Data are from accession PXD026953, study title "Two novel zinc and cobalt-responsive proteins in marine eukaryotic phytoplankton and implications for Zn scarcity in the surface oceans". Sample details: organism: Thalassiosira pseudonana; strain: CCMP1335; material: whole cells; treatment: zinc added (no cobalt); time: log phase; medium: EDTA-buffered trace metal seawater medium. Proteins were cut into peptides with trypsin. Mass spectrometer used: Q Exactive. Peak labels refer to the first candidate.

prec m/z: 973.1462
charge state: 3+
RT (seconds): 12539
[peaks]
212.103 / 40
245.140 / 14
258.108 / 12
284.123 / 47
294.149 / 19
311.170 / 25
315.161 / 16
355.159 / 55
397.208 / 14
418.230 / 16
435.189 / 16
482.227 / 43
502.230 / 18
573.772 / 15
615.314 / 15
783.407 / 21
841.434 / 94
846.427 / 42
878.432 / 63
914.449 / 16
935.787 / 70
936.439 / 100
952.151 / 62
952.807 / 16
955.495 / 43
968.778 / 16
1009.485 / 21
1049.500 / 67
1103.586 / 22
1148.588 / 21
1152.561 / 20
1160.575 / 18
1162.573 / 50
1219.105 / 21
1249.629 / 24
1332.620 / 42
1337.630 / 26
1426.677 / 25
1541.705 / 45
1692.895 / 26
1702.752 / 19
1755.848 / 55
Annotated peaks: b10 (1049.500) | y16 2+ (878.432) | y16 (1755.848) | PGEA internal (355.159) | b11 (1162.573) | PGE internal (284.123) | y4 (482.227) | y16-CH4SO 2+ (846.427) | y12 (1332.620) | PNV internal (311.170) | y9 (1009.485) | b22-NH3 2+ (1152.561) | y2 (294.149) | PGEAF internal (502.230) | y4-CH4SO (418.230) | EAFS internal (435.189) | y10 2+ (573.772) | b6 (615.314) | b4 (397.208) | GEA internal (258.108)
Best candidate: IPGEAFSFEAIPNVLDAHDALLDTSM[Oxidation]K (confidence 90%)
PTMs: oxidation on M26
Chemical formula: C130H201N31O43S
Mass error: -1.6 ppm
Cleavages seen: 9 of 26
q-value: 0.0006
Observed mass: 2916.417 Da
Residues the ladder does not order: I1-E4, A5-F6, S7-A10, P12-L15, D16-A17, D19-D23, T24-S25, M26-K27